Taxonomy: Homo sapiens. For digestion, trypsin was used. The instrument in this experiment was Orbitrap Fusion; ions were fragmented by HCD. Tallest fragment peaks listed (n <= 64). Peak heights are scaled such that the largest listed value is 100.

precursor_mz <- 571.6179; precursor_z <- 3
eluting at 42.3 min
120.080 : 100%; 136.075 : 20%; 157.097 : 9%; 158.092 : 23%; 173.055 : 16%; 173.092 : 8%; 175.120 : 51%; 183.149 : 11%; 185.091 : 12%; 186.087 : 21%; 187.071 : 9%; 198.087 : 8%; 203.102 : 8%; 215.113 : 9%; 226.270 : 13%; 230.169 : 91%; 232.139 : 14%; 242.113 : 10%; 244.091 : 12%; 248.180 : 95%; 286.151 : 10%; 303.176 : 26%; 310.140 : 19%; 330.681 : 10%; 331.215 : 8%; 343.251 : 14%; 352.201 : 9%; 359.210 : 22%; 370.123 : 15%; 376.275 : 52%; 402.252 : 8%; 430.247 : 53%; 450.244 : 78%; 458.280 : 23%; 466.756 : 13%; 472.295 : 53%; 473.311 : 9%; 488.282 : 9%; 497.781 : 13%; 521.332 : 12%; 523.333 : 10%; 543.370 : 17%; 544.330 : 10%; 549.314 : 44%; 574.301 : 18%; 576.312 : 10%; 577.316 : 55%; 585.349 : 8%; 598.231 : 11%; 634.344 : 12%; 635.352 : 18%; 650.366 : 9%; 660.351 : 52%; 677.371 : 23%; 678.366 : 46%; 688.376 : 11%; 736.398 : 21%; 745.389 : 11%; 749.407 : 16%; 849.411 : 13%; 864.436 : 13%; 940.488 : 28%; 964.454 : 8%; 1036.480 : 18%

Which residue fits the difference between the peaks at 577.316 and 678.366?
It works out to 101.050, which fits threonine (T) (residue mass 101.048).

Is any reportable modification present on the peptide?
Yes, the peptide is modified: a TMT 6/10/11-plex tag on the N-terminus.

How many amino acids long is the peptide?
It contains 14 residues.

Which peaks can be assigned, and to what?
  120.08 Imm-F
  158.09 y1-NH3+
  173.06 int DG
  173.09 int TA
  175.12 y1+
  187.07 int AD
  215.11 y2-NH3+
  230.17 cleaved tag
  232.14 y2+
  244.09 int DQ
  286.15 y3-NH3+
  303.18 y3+
  330.68 y6-NH3++
  331.22 a1+
  359.21 b1+
  402.25 a2+
  430.25 b2+
  450.24 y4+
  549.31 y5+
  577.32 b3+
  650.37 a4+
  660.35 b4-H2O+
  677.37 y6+
  678.37 b4+
  749.41 b5+
  849.41 y8+
  864.44 b6+
  964.45 y9+
  1036.48 b8+

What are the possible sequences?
{"[+229.1629]-EAFTADGDQVFAGR": "99%"}

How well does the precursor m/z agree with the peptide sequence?
We calculate m/z 571.6196, so the error is -2.9 ppm.

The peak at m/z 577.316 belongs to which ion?
m/z 577.316 represents b3+, namely the first 3 residues (EAF), charge 1+.